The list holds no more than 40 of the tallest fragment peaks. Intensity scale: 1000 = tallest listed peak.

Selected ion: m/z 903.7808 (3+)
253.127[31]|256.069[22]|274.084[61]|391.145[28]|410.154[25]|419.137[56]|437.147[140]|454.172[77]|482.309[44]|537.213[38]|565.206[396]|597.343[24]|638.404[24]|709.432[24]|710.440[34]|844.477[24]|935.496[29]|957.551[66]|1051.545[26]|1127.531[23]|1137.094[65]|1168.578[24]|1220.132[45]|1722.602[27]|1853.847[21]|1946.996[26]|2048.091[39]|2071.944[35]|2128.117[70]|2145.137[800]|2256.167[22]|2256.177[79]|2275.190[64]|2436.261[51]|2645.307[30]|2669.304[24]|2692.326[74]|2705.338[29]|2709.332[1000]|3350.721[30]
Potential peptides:
  (+26)-C(cam)SYQPTMEGVHTVHVTFAGVPIPR (prob. 40%)
  anything else (prob. 60%)
Observed mass: 2708.321 Da
Ions assigned: parent+ at 2709.332, y20+ at 2145.137, b4+ at 565.206, b3+ at 437.147, y20-NH3+ at 2128.117, y9+ at 957.551, y21++ at 1137.094, b2+ at 274.084, b3-H2O+ at 419.137, y22+ at 2436.261, y4+ at 482.309, y19+ at 2048.091, a4+ at 537.213, b18+ at 2071.944, y18+ at 1946.996, y6+ at 638.404, y7+ at 709.432, y11++ at 597.343, y21-NH3+ at 2256.167, b16+ at 1853.847

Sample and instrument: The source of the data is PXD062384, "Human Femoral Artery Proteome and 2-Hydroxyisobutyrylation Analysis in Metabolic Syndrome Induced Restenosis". The analysed material came from Homo sapiens. Proteolytic enzyme: trypsin. Source instrument: timsTOF Pro. The software merged each recognised isotope cluster into one peak at charge 1.